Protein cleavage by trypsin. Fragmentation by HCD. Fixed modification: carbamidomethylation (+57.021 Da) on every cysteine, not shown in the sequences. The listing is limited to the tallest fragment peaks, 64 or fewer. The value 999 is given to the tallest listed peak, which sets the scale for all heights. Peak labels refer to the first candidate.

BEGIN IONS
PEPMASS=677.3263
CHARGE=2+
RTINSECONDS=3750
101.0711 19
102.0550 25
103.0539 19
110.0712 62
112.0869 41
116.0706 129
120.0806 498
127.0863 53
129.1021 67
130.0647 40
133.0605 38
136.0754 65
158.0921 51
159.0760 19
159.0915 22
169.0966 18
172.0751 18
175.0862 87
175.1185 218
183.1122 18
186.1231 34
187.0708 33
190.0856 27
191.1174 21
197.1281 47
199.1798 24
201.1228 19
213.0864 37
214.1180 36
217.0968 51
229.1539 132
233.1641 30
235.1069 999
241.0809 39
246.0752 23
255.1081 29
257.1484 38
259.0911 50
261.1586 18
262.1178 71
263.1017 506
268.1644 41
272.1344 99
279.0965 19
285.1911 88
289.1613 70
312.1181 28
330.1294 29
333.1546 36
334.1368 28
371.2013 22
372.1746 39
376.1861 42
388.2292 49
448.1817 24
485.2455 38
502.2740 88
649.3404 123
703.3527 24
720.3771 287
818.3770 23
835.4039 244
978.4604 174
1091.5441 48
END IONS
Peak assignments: y1 = 175.1185, y2 = 289.1613, y3 = 388.2292, y4 = 502.2740, y5 = 649.3404, y6 = 720.3771, y7 = 835.4039, y8 = 978.4604, y9 = 1091.5441, b2 = 263.1017, b3 = 376.1861, y1-NH3 = 158.0921, y2-NH3 = 272.1344, y3-NH3 = 371.2013, y4-NH3 = 485.2455, y6-NH3 = 703.3527, y7-NH3 = 818.3770, a2 = 235.1069, internal-DA-CO = 159.0760, internal-NV-CO = 186.1231, internal-DA = 187.0708, internal-NV = 214.1180, internal-LE(+14.02)-CO = 229.1539, internal-FL-CO = 233.1641, internal-E(+14.02)D-H2O = 241.0809, internal-LE(+14.02) = 257.1484, internal-E(+14.02)D = 259.0911, internal-FL = 261.1586, internal-FN = 262.1178, internal-E(+14.02)DA-H2O = 312.1181, internal-E(+14.02)DA = 330.1294, internal-AFN = 333.1546, internal-DAF = 334.1368, internal-LE(+14.02)D = 372.1746, internal-DAFN = 448.1817, Imm-R-NH3 = 112.0869, Imm-F = 120.0806
Peptide call: DFLE(+14.02)DAFNVNR (confidence 0.90)
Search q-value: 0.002
Observed mass: 1352.638 Da
Order taken from the database: D1-F2